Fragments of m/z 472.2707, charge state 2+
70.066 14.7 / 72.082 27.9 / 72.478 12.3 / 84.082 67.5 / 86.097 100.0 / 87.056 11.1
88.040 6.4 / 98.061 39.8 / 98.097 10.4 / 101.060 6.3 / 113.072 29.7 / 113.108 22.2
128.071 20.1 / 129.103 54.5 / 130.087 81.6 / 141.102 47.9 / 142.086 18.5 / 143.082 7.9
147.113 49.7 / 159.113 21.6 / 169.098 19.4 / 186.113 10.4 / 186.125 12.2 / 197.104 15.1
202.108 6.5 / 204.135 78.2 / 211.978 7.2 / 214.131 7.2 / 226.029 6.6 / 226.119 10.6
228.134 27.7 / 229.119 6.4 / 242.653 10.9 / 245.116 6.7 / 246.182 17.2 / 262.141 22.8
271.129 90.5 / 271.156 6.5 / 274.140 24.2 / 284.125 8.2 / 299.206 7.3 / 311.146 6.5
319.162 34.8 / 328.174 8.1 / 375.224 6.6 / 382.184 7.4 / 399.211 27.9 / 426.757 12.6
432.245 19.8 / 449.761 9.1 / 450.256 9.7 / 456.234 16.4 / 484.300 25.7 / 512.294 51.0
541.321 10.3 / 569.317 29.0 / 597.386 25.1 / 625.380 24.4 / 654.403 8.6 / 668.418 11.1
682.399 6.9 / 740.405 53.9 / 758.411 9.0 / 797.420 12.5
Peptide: GRNAILD(cam)K [0.70]
Observed mass: 942.527 Da
Peak annotations:
- imm. K-NH3, 84.082
- imm. L/I, 86.097
- imm. N, 87.056
- y1-H2O, 129.103
- y1-NH3, 130.087
- y1, 147.113
- b2-NH3, 197.104
- b2, 214.131
- b3-NH3, 311.146
- y2, 319.162
- b3, 328.174
- b4-NH3, 382.184
- b4, 399.211
- y3, 432.245
- a5, 484.300
- b5, 512.294
- a6, 597.386
- b6, 625.380

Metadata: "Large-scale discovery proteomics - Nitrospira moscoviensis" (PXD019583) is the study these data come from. Material from Nitrospira moscoviensis was analysed. Sample details: strain: M-1; genome: NZ_CP011801.1; material: cells; medium: NOB mineral salts medium with nitrite; setting: membrane bioreactor, steady state; extract: membrane protein fraction (DDM solubilised). Digestion enzyme: trypsin. Acquired on Q Exactive.